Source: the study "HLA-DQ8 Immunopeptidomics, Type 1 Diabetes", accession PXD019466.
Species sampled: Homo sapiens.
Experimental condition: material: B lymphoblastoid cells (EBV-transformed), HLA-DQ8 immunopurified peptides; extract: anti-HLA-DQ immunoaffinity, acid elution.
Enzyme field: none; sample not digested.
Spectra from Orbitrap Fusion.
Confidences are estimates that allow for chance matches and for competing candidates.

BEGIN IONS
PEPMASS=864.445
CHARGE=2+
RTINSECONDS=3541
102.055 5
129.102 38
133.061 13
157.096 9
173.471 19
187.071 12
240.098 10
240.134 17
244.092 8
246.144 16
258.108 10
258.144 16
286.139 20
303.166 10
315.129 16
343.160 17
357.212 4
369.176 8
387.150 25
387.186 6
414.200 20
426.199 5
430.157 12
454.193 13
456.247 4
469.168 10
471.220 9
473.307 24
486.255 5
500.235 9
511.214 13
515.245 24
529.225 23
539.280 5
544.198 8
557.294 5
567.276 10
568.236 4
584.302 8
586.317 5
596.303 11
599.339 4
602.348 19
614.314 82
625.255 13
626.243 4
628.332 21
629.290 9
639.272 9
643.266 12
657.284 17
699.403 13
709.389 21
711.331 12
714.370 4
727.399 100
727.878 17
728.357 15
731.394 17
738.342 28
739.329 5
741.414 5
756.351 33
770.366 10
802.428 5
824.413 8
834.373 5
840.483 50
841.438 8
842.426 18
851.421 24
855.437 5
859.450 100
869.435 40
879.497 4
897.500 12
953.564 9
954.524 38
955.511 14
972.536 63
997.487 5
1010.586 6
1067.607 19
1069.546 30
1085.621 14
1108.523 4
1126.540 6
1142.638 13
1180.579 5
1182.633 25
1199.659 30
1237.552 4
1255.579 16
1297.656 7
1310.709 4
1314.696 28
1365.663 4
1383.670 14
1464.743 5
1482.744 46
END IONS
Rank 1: VGEQDGGLIGAEEKVIN - very strong, 98%
Formula: C73H122N20O28
Theoretical neutral mass: 1726.8737 Da
Share of listed intensity explained: 62%
Backbone bonds with an ion: 15 of 16
Neutral mass: 1726.875 Da
Residues the ladder does not order: V1-G2
Fragment assignments: 133.061 [y1], 246.144 [y2], 473.307 [y4], 602.348 [y5], 731.394 [y6], 802.428 [y7], 859.450 [y8], 972.536 [y9], 1085.621 [y10], 1142.638 [y11], 1199.659 [y12], 1314.696 [y13], 157.096 [b2], 286.139 [b3], 414.200 [b4], 529.225 [b5], 643.266 [b7], 756.351 [b8], 869.435 [b9], 997.487 [b11], 1126.540 [b12], 1255.579 [b13], 1383.670 [b14], 1482.744 [b15], 714.370 [y6-NH3], 841.438 [y8-H2O], 842.426 [y8-NH3], 954.524 [y9-H2O], 955.511 [y9-NH3], 1067.607 [y10-H2O], 1182.633 [y12-NH3], 1297.656 [y13-NH3], 511.214 [b5-H2O], 568.236 [b6-H2O], 625.255 [b7-H2O], 626.243 [b7-NH3], 738.342 [b8-H2O], 739.329 [b8-NH3], 851.421 [b9-H2O], 1108.523 [b12-H2O], 1365.663 [b14-H2O], 1464.743 [b15-H2O], 129.102 [a2], 258.144 [a3], 728.357 [a8], 855.437 [precursor-H2O 2+], 187.071 [int. GE], 240.098 [int. EQ-H2O], 244.092 [int. QD], 258.108 [int. EQ], 315.129 [int. GEQ], 343.160 [int. DGGL], 357.212 [int. EKV], 369.176 [int. EEK-H2O], 387.150 [int. GAEE], 387.186 [int. EEK], 430.157 [int. GEQD], 486.255 [int. EEKV], 102.055 [imm. E]